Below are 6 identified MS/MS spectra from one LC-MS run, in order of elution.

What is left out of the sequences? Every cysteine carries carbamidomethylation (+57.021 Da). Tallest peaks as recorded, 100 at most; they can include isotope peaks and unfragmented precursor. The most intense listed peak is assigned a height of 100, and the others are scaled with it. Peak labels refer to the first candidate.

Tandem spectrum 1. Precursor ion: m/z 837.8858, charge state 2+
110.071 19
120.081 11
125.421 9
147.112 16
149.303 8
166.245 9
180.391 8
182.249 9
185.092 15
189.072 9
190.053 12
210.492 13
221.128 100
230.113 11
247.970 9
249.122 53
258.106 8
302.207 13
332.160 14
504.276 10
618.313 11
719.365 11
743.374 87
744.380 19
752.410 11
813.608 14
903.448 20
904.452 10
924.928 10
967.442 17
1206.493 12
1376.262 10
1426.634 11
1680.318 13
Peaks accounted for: 147.112: y1+ +K; 504.276: y5+; 618.313: y6+ +N; 719.365: y7+ +T; 967.442: y9+ +TM(ox); 1426.634: y13+; 249.122: b2+ +TF; 903.448: y9-CH4SO+; 332.160: b3-H2O+; 221.128: a2+; 230.113: TQ internal; 258.106: QE internal; 120.081: Imm-F; 904.452: y9-CH4SO+ isotope
Proposed peptide: TFTTQETM(ox)TNANTAK - highly likely
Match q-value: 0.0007

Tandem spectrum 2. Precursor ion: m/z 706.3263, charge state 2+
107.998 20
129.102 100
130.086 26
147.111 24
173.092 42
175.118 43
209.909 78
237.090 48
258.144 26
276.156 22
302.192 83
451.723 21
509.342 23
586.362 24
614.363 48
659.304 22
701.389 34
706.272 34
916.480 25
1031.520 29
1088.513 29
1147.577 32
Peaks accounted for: 237.090: y2+ +M(ox)A; 614.363: b6+; 701.389: b7+ +S; 916.480: b9+ +SQ; 1031.520: b10+ +D; 1088.513: b11+ +G; 173.092: y2-CH4SO+; 586.362: a6+
Proposed peptide: RGSVTLSSQDGSM(ox)A - highly likely
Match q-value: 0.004
Organism: Phaeodactylum tricornutum

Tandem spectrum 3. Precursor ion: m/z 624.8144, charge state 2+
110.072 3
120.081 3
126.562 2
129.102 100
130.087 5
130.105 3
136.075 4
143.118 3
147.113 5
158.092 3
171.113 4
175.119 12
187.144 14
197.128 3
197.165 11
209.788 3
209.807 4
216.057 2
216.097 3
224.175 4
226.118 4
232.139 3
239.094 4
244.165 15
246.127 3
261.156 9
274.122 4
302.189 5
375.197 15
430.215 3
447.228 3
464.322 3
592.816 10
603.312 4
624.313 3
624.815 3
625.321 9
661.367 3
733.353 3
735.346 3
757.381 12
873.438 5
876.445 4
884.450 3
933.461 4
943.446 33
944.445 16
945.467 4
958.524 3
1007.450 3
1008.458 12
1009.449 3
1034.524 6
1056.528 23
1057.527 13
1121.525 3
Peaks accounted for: 175.119: y1+ +R; 375.197: y3+ +AE; 603.312: y5+ +ID; 1007.450: y9+; 945.467: b9+; 158.092: y1-NH3+; 757.381: y7-CH4SO+; 943.446: y9-CH4SO+; 1056.528: y10-CH4SO+; 224.175: b2-H2O+; 592.816: p-CH4SO++; 624.815: p++; 944.445: y9-CH4SO+ isotope; 1057.527: y10-CH4SO+ isotope
Proposed peptide: KLGEAM(ox)IDAER - highly likely
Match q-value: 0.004
Organism: Phaeodactylum tricornutum

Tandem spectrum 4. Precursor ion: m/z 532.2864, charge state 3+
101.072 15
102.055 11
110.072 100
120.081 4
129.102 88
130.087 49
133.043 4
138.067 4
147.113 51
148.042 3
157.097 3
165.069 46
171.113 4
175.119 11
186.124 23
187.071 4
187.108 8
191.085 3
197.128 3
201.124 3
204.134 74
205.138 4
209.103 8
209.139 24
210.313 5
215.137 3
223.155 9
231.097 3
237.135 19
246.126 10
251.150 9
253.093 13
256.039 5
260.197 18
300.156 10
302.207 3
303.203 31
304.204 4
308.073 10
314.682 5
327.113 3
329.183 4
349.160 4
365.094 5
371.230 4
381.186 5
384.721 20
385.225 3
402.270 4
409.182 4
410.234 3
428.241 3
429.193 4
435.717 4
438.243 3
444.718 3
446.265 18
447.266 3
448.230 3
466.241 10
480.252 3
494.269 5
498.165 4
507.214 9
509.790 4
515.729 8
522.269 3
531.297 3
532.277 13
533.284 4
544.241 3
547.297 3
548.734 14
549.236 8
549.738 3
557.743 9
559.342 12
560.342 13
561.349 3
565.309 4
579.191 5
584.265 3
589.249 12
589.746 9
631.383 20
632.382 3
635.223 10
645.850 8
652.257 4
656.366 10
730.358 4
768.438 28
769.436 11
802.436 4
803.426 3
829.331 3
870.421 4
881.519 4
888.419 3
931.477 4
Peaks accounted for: 147.113: y1+ +K; 260.197: y2+ +I; 446.265: y4+ +GE; 559.342: y5+ +I; 802.436: y7+ +NE; 931.477: y8+ +E; 466.241: y8++; 237.135: b2+ +HV; 129.102: y1-H2O+; 130.087: y1-NH3+; 371.230: y3-H2O+; 209.139: a2+; 300.156: PTT internal; 102.055: Imm-E; 110.072: Imm-H; 447.266: y4+ isotope
Proposed peptide: HVKPTTENEIGEIK - almost certain
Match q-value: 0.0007
Organism: Phaeodactylum tricornutum

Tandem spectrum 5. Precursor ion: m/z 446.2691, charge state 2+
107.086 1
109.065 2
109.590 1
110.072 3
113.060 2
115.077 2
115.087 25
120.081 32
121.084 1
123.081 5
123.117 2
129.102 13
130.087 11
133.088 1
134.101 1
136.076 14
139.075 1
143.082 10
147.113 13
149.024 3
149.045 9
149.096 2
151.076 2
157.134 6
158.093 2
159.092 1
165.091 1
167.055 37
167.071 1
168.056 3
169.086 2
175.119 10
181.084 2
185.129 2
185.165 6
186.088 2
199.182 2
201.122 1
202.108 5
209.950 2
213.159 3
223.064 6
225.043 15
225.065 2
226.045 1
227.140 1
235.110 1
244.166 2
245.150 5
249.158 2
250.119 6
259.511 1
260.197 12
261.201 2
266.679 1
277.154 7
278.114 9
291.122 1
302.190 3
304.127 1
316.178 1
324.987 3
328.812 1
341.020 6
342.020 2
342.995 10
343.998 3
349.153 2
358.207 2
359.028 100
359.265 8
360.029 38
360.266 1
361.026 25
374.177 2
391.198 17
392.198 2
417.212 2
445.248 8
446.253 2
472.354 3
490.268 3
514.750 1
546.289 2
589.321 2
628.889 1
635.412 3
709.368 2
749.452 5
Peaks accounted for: 147.113: y1+ +K; 260.197: y2+ +L; 359.265: y3+ +V; 472.354: y4+ +L; 635.412: y5+ +Y; 749.452: y6+ +N; 143.082: b2+ +AA; 129.102: y1-H2O+; 130.087: y1-NH3+; 115.087: a2+; 136.076: Imm-Y; 261.201: y2+ isotope; 360.266: y3+ isotope
Proposed peptide: AANYLVLK - almost certain
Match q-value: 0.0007
Organism: Phaeodactylum tricornutum

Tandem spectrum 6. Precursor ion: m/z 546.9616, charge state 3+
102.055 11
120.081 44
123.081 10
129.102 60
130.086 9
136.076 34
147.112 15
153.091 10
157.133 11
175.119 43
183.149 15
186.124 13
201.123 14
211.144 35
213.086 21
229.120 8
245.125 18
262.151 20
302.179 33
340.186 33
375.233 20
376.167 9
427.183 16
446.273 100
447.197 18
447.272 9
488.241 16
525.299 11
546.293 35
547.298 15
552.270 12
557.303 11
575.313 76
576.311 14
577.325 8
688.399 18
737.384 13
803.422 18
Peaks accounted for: 175.119: y1+ +R; 262.151: y2+ +S; 375.233: y3+ +I; 446.273: y4+ +A; 575.313: y5+ +E; 688.399: y6+ +L; 803.422: y7+ +D; 186.124: b2+ +GK; 525.299: b5+ +PLE; 737.384: b7+ +PD; 245.125: y2-NH3+; 557.303: y5-H2O+; 183.149: PL-CO internal; 201.123: IS internal; 211.144: PL internal; 213.086: PD internal; 229.120: DL internal; 340.186: PLE internal; 427.183: PDVD internal; 552.270: PLEPD internal; 102.055: Imm-E; 576.311: y5+ isotope
Proposed peptide: GKPLEPDVDLEAISR - almost certain
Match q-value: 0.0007
Organism: Phaeodactylum tricornutum

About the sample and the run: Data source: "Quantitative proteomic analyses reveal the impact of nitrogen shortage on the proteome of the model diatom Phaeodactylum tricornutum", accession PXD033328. organism=Phaeodactylum tricornutum. The sample: strain: Pt1 CCMP2561; material: cells; time: 7 days. Enzymatic digestion was performed using trypsin. The fragmentation method was HCD, and the measurements were made on Q Exactive HF.